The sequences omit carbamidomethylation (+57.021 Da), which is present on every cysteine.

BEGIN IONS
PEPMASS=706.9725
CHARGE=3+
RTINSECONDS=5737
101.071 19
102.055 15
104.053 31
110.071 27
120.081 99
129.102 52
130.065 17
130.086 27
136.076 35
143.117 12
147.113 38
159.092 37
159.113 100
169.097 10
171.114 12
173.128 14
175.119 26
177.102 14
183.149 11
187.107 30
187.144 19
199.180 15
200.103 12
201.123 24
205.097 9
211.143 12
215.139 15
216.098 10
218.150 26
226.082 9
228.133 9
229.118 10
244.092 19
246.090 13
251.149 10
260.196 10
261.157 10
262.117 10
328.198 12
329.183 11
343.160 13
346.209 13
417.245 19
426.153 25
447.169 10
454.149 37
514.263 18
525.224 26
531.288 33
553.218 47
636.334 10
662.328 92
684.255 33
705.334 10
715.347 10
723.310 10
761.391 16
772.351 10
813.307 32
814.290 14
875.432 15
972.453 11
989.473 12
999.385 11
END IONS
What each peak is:
y1	147.11
y2	218.15
y3	346.21
y4	417.25
y5	531.29
y6	662.33
y7	761.39
y8	875.43
y9	989.47
b2	187.11
b4	454.15
b5	553.22
b6	684.26
b7	813.31
b8	999.39
y1-18	129.10
y1-17	130.09
y2-17	201.12
y3-18	328.20
y3-17	329.18
y5-17	514.26
y9-17	972.45
b2-18	169.10
a2	159.11
a4	426.15
a5	525.22
int(AQ)	200.10
int(MN)	246.09
int(MEW)	447.17
immonium Q	101.07
immonium E	102.06
immonium M	104.05
immonium W	159.09
First choice: SVNEVMEWMNNVMNAQAK + an aluminium ion in place of three protons (+23.958 Da) (site open)
How sure: good, 90%
Also possible: none
Protein match: Heat shock protein 105 kDa (HSPH1, Q92598)

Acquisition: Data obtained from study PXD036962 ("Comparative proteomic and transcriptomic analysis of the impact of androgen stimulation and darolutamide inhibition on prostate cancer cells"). The sample under study is from Homo sapiens. Recorded for this sample: strain: VCaP; material: prostate cancer cell line. The enzyme used for digestion was trypsin. Fragmentation: HCD; instrument: Q Exactive Plus.